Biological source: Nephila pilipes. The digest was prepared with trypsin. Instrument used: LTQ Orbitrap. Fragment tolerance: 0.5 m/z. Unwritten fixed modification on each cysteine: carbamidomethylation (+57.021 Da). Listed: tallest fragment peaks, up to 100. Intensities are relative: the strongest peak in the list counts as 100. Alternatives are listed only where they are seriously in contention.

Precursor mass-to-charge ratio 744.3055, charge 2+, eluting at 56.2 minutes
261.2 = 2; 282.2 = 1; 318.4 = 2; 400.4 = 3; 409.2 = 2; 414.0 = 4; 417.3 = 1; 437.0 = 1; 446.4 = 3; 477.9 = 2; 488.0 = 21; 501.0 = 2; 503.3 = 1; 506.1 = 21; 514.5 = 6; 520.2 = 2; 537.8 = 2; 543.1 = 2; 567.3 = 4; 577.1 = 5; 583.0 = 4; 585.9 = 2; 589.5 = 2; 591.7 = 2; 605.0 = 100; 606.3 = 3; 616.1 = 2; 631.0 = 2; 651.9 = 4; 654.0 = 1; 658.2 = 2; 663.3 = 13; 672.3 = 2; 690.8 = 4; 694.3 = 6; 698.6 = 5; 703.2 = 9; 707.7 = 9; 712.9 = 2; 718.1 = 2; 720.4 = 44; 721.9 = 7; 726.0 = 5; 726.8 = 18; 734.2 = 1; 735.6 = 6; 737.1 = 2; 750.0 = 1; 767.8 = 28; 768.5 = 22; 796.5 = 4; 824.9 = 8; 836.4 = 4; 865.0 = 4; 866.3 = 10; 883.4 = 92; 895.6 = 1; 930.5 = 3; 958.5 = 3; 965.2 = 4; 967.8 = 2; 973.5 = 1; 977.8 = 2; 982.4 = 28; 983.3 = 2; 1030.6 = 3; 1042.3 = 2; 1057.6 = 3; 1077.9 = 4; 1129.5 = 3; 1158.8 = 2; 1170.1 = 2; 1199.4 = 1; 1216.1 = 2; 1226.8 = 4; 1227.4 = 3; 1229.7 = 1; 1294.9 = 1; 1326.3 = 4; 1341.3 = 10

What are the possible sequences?
CQ[Ammonia-loss]SFVYGGCQGNK
Match probability: 85%

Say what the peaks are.
b5 605.0
y8 883.4
y7 720.4
y9 982.4
b6 768.5
b4 506.1
b4-H2O 488.0
y6 663.3
y8-NH3 866.3
b12 1341.3
y7-NH3 703.2
a5 577.1
b11 1227.4
y5 606.3
y10 1129.5
y4 446.4
b9 1042.3
y9 isotope 983.3

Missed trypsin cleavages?
Missed cleavages: none.